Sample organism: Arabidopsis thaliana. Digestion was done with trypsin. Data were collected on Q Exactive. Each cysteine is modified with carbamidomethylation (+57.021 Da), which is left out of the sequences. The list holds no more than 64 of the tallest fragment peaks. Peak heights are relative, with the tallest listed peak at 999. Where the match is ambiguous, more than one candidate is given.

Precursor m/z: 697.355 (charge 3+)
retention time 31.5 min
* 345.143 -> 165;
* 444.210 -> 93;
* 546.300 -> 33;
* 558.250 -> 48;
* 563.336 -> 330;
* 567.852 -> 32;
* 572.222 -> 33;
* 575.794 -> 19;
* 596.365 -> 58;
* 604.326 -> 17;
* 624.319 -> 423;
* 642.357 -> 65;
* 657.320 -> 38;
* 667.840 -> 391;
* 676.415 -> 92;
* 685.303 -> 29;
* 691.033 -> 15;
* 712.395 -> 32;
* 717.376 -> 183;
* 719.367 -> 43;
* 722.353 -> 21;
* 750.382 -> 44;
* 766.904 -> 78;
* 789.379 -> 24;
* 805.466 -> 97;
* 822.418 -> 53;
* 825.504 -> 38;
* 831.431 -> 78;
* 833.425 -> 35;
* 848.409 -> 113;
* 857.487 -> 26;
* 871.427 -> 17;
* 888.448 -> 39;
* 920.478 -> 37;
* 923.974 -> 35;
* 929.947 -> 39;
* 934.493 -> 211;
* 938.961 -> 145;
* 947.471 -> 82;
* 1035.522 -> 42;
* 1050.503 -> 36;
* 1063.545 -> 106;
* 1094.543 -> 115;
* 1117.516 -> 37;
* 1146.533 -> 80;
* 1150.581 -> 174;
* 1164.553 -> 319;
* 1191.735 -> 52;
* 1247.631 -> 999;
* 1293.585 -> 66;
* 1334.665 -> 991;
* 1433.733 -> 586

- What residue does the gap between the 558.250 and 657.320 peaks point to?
  The gap comes to 99.070. The residue that fits is valine (V), residue mass 99.068.

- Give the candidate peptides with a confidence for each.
  NVTNEVVSPSEEEIPYKR
Est. probability: 99%

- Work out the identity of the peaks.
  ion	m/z
y4	563.336
y5	676.415
y6	805.466
y7	934.493
y8	1063.545
y9	1150.581
y9++	575.794
y10	1247.631
y10++	624.319
y11	1334.665
y11++	667.840
y12	1433.733
y12++	717.376
y13++	766.904
y14++	831.431
y15++	888.448
y16++	938.961
b5	558.250
b6	657.320
y4-NH3	546.300
y14-H2O++	822.418
internal TNE	345.143
internal VTNE	444.210
internal PSEEE	572.222
internal PSEEEI	685.303

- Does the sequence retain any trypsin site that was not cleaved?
  The peptide has 1, after K17.